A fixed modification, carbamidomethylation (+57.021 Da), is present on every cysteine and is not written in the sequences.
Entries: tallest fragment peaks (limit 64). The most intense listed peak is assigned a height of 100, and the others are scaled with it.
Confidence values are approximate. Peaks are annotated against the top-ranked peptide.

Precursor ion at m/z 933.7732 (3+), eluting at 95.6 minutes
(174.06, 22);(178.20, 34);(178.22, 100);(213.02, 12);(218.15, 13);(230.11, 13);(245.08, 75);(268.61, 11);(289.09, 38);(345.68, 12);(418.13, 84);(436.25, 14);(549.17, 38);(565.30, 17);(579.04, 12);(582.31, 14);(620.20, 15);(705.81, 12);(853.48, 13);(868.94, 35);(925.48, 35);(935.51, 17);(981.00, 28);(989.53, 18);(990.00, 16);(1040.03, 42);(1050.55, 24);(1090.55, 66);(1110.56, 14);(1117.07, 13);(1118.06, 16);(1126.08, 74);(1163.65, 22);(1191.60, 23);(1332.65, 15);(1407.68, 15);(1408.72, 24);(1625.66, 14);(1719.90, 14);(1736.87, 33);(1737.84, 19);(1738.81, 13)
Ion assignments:
218.15: y2 +AK
436.25: y4 +AF
565.30: y5 +E
935.51: y8 +ELK
1050.55: y9 +D
1407.68: y12 +DEL
1736.87: y14 +SK[+114.0429]
868.94: y14 2+
925.48: y15 2+ +I
1040.03: y17 2+ +TQ
1090.55: y18 2+ +T
1126.08: y19 2+ +A
1191.60: y20 2+ +M
174.06: b1 +[+42.0106]-M
289.09: b2 +D
418.13: b3 +E
549.17: b4 +M
620.20: b5 +A
981.00: y16-NH3 2+
1117.07: y19-H2O 2+
230.11: int(TQ)
245.08: int(DE)
Peptide: [+42.0106]-MDEMATTQISK[+114.0429]DELDELKEAFAK (prob. 99%)
Theoretical neutral mass: 2798.2990 Da; Error: -0.4 ppm; Share of listed intensity explained: 65%; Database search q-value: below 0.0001; Protein: Plastin-3 (PLS3, P13797); Neutral mass: 2798.298 Da; Order taken from the database: T7-Q8, S10-K11, D12-L14, E16-K18, A20-F21, A22-K23

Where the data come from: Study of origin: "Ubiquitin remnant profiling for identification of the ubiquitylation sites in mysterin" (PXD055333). In terms of species, the sample is from Homo sapiens. Sample details: strain: HEK293T; material: cells; genotype: mysterin ATPase mutant (K2426A/K2775A) overexpression; extract: K-ε-GG ubiquitin remnant peptide enrichment. Digestion protease: trypsin. For these measurements the instrument was Orbitrap Fusion Lumos and fragmentation was done by HCD.